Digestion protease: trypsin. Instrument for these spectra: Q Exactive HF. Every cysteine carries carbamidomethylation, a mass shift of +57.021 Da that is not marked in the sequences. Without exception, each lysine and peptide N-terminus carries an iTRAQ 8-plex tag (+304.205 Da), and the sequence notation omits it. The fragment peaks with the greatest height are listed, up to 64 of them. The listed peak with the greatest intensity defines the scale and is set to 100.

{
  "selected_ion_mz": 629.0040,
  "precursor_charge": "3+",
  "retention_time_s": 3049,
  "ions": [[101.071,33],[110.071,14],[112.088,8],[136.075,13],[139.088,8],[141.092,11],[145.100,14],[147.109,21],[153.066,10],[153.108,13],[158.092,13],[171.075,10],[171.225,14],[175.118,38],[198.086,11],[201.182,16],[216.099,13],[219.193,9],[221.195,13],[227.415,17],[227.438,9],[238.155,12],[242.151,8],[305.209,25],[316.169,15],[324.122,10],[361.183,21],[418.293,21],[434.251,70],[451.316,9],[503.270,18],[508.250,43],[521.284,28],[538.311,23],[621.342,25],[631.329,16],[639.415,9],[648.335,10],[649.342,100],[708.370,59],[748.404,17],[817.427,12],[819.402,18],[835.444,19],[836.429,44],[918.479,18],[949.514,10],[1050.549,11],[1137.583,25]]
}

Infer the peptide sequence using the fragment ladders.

Precursor at m/z 629.0040 and 3+, hence neutral mass 1883.990 Da.

y series, read from the C-terminus, starting from water plus a proton (19.018):
y1 175.118: +156.100 = R
y ion 361.183: +186.065 = maybe W, or A + D, or E + G; order not shown
y ion 508.250: +147.067 = F
y ion 621.342: +113.092 = L/I
y ion 708.370: +87.028 = S
y ion 836.429: +128.059 = Q
y ion 949.514: +113.085 = L/I
y ion 1050.549: +101.035 = T
y ion 1137.583: +87.034 = S
Step from the final y ion to the whole peptide (MH+): 747.41 = an open gap

Beginning at a proton (1.007), read the b ions from the N-terminus:
b1 434.251: +433.244 = E with the terminal +304.21
b2 521.284: +87.033 = S
b3 649.342: +128.058 = Q
b4 748.404: +99.062 = V
b5 835.444: +87.040 = S

Sequence with mass gaps: ESQVSTLQSLF<186.065>R. Mass does not tell L from I, so L stands for either.

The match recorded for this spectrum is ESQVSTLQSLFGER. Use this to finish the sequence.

186.065: GE, 186.064 by calculation
Calculated mass 1883.990 Da; observed 1883.990 Da.

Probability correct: 0.99
Marked peaks:
* 649.34 = b3
* 434.25 = b1
* 708.37 = y6
* 836.43 = y7
* 508.25 = y4
* 175.12 = y1
* 101.07 = imm Q
* 521.28 = b2
* 621.34 = y5
* 1137.58 = y10
* 361.18 = y3
* 835.44 = b5
* 503.27 = b2-H2O
* 918.48 = b6-H2O
* 819.40 = y7-NH3
* 748.40 = b4
* 631.33 = b3-H2O
* 158.09 = y1-NH3
* 216.10 = int(SQ)
* 817.43 = b5-H2O
* 198.09 = int(SQ-H2O)
* 1050.55 = y9
* 949.51 = y8
* 242.15 = int(LQ)
* 112.09 = imm R-NH3